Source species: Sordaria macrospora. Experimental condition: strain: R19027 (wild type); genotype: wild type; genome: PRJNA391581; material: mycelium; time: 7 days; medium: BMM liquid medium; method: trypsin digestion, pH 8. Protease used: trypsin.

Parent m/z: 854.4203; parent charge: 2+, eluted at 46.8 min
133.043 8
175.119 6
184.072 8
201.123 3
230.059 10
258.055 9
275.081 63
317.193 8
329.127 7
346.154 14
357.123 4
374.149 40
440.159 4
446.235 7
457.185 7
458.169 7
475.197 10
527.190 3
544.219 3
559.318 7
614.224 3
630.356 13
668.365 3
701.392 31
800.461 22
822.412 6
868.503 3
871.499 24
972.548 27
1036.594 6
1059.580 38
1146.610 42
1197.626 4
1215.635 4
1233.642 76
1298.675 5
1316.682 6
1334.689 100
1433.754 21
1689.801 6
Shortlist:
- C(+57.02)NVTSSSTAVAALEAAR [confident]
PTMs: carbamidomethylation on C1
Calculated mass: 1706.8257 Da
Precursor mass error: +0.2 ppm
Share of listed intensity explained: 90%
Bonds covered: 14 of 16
Protein: Fructose-bisphosphate aldolase (SMACR_08213, A0A8S8ZDL3)
Protein positions: 36-52
Protein's organism: Sordaria macrospora
Precursor neutral mass: 1706.826 Da
Order not shown by the fragments: C1-N2
Fragment annotation: 1334.689 (y14) | 1233.642 (y13) | 275.081 (b2) | 1146.610 (y12) | 374.149 (b3) | 1059.580 (y11) | 701.392 (y7) | 972.548 (y10) | 871.499 (y9) | 800.461 (y8) | 1433.754 (y15) | 346.154 (a3) | 630.356 (y6) | 475.197 (b4) | 258.055 (b2-NH3) | 133.043 (a1) | 317.193 (y3) | 446.235 (y4) | 458.169 (b4-NH3) | 457.185 (b4-H2O) | 559.318 (y5) | 175.119 (y1) | 1316.682 (y14-H2O) | 357.123 (b3-NH3) | 1215.635 (y13-H2O) | 544.219 (b5-H2O) | 201.123 (int(VT))